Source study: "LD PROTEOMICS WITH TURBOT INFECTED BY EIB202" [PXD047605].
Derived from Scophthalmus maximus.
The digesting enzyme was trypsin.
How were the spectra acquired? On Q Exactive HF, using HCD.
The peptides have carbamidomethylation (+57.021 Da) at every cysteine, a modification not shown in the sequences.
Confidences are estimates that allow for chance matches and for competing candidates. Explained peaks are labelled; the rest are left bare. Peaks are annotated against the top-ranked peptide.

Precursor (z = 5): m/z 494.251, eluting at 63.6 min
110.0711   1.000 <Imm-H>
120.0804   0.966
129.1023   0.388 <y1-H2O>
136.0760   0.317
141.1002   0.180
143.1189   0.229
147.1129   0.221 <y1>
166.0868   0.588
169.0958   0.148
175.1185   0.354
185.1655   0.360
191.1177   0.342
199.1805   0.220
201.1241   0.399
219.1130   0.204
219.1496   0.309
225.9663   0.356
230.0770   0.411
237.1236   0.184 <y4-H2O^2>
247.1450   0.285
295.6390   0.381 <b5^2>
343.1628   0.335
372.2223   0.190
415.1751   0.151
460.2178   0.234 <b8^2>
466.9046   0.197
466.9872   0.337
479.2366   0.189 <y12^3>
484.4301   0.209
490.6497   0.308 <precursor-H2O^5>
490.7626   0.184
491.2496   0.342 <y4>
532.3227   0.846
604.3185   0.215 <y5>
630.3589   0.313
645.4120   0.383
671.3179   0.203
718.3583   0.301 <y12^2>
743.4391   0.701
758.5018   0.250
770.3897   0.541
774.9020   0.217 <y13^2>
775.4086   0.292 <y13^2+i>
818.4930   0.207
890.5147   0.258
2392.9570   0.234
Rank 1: HLSDHLSELVEHTLHDLEQSK (90%)
Modifications: none; Formula: C106H167N31O37; Calculated monoisotopic mass: 2466.2139 Da; Bonds covered: 6 of 20